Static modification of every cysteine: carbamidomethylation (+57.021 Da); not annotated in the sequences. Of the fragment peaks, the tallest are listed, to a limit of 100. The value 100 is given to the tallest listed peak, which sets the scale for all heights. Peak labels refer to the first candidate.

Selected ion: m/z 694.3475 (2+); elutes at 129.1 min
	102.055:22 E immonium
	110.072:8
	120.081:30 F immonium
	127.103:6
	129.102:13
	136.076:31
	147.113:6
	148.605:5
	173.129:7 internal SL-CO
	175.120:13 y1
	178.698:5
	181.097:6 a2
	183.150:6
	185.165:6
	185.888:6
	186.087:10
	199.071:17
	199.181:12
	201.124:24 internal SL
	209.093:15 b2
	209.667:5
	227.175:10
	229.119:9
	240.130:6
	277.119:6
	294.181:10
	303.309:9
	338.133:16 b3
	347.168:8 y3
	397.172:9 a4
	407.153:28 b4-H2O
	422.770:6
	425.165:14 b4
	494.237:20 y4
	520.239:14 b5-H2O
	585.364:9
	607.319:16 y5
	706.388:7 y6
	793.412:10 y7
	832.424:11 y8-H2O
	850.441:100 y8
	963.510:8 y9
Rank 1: [-17.0265]-QPESLGSVIFGDR
Confidence: confident
Other possibilities: n/a
Mods: cyclisation to pyroglutamate on the N-terminus
Elemental formula: C61H94N16O21
Precursor mass error: +1.8 ppm
Share of listed intensity explained: 65%
Bonds covered: 10 of 12
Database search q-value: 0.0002
Observed mass: 1386.680 Da
Order not shown by the fragments: Q1-P2, G11-D12

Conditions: The digestion used trypsin. Fragmentation method: HCD.